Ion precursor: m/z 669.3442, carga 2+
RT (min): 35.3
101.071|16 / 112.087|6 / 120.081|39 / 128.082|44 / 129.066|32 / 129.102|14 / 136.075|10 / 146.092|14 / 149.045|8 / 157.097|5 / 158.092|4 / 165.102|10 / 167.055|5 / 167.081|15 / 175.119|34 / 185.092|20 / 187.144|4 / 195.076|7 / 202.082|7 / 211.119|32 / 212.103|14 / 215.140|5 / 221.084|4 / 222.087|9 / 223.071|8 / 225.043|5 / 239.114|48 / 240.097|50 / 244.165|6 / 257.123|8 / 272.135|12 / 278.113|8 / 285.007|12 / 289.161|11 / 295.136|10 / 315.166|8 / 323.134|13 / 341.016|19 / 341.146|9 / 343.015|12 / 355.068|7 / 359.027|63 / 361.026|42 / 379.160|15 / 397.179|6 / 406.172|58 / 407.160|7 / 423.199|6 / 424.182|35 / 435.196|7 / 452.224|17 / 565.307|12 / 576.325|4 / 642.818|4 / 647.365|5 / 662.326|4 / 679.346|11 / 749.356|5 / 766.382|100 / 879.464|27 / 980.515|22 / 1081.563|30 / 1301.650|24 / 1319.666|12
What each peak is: 101.071 a1; 112.087 immonium R-NH3; 136.075 immonium Y; 158.092 y1-NH3; 175.119 y1; 239.114 b2-H2O; 240.097 b2-NH3; 257.123 b2; 272.135 y2-NH3; 289.161 y2; 315.166 int. ISN; 341.146 b3-NH3; 435.196 y3-NH3; 452.224 y3; 565.307 y4; 662.326 y5-NH3; 679.346 y5; 749.356 y6-NH3; 766.382 y6; 879.464 y7; 980.515 y8; 1081.563 y9
Best match: QQTTISNLYNR - 99%
Monoisotopic mass: 1336.6735 Da
Matched intensity: 40%
Backbone bonds with an ion: 9 of 10
Neutral mass: 1336.674 Da

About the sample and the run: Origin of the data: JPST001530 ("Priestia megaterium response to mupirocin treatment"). Source organism: Priestia megaterium NBRC 15308 = ATCC 14581. The digest was prepared with trypsin. The measurements were made on Q Exactive.